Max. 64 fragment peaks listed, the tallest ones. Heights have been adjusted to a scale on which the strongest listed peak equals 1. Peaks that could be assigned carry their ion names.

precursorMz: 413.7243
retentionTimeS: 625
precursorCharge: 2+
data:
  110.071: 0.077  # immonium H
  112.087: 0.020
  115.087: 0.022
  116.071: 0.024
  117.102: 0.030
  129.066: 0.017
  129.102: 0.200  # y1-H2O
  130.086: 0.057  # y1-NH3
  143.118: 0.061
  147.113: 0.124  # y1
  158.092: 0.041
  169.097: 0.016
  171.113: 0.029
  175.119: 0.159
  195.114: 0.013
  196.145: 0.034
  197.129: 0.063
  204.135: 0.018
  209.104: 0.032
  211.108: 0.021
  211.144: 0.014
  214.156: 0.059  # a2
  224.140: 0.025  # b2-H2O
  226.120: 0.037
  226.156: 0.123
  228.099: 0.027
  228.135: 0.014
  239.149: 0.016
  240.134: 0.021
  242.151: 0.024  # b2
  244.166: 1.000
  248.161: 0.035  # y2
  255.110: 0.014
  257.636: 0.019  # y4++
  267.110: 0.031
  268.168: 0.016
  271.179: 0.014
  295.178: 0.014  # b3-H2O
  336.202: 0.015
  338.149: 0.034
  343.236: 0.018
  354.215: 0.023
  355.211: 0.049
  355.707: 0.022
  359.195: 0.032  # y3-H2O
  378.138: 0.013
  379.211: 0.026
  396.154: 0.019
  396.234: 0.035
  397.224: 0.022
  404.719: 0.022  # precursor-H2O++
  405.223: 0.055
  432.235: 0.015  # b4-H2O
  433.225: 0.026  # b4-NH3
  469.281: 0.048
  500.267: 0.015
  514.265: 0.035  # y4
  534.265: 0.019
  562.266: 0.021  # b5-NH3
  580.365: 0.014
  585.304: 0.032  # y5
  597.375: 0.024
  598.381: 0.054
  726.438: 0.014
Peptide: QLAHETK
Probability correct: 95%
Alternatives: n/a
Mods: none; Molecular formula: C35H59N11O12; Mass error: -0.5 ppm; Intensity explained: 25%; Protein match: Regulator of chromosome condensation (Rcc1, P25171); Organism: Drosophila melanogaster; Measured neutral mass: 825.434 Da; Order not fixed by the main ion series: Q1-L2, H4-E5

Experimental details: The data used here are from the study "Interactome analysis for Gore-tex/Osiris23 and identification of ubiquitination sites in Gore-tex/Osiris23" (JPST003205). The sample under study is from Drosophila melanogaster. Conditions of this sample: strain: Schneider 2 (S2) cells; material: cultured cells; medium: Sf-900II serum-free medium. The protease here was trypsin.